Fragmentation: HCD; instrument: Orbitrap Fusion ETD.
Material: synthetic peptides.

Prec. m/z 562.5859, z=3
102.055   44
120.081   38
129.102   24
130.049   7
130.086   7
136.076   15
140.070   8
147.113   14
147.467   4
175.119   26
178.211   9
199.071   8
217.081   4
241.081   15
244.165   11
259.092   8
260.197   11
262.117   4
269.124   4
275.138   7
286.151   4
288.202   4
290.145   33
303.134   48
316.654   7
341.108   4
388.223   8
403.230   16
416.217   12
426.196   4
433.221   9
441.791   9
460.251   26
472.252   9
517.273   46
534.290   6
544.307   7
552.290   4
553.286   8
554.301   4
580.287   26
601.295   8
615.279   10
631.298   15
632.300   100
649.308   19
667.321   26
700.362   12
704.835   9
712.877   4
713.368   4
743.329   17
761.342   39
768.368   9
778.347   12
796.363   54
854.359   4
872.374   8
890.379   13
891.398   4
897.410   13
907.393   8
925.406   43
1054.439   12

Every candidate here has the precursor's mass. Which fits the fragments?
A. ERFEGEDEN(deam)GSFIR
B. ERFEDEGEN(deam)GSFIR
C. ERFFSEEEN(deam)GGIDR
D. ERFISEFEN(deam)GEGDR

The answer is C. b and y ion matches: 4 for A, 4 for B, 16 for C and 4 for D.

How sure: firm, 99%
Fragment assignments:
ion	m/z
a1	102.055
F immonium	120.081
y1	175.119
internal SE-H2O	199.071
internal SE	217.081
internal EE-H2O	241.081
internal EE	259.092
b2-NH3	269.124
b2	286.151
y2	290.145
y6²⁺	316.654
y3	403.230
b3	433.221
y4	460.251
y5	517.273
a4	552.290
b4	580.287
y6-NH3	615.279
y6	632.300
b5-H2O	649.308
b5	667.321
y7-H2O	743.329
y7	761.342
a6	768.368
b6-H2O	778.347
b6	796.363
y8-H2O	872.374
y8	890.379
a7	897.410
b7-H2O	907.393
b7	925.406
b8	1054.439